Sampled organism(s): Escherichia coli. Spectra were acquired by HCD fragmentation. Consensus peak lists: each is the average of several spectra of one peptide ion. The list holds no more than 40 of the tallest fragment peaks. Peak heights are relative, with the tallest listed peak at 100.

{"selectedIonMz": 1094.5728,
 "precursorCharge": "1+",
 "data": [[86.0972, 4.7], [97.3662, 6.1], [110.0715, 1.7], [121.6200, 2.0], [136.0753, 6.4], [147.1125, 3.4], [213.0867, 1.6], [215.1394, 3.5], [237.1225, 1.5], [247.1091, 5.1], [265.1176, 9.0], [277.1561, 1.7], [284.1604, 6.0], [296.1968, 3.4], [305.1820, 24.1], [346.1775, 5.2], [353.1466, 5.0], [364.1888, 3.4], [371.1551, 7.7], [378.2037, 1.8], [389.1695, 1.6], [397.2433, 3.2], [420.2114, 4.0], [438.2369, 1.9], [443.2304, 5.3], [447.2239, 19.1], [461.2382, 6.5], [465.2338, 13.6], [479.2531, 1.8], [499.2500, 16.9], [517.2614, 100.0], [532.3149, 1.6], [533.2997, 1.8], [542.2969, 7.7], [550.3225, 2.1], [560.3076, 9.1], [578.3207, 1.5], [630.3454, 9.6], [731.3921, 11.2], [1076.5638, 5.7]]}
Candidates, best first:
1. YTVTLPDGTK (99%)
Modified residues: none
Elemental formula: C49H79N11O17
Calculated monoisotopic mass: 1093.5655 Da
Explained intensity: 73%
Protein: Protein YdgH (ydgH, P76177)
Protein positions: 238-247
Order not fixed by the main ion series: Y1-T2, G8-T9
Fragment ions:
86.10 → imm. L/I
136.08 → imm. Y
147.11 → y1+
213.09 → internal-PD
215.14 → internal-TL
237.12 → a2+
265.12 → b2+
305.18 → y3+
364.19 → b3+
371.16 → internal-PDGT
420.21 → y4+
465.23 → b4+
499.25 → y5-H2O+
517.26 → y5+
550.32 → a5+
560.31 → b5-H2O+
578.32 → b5+
630.35 → y6+
731.39 → y7+
1076.56 → p-H2O+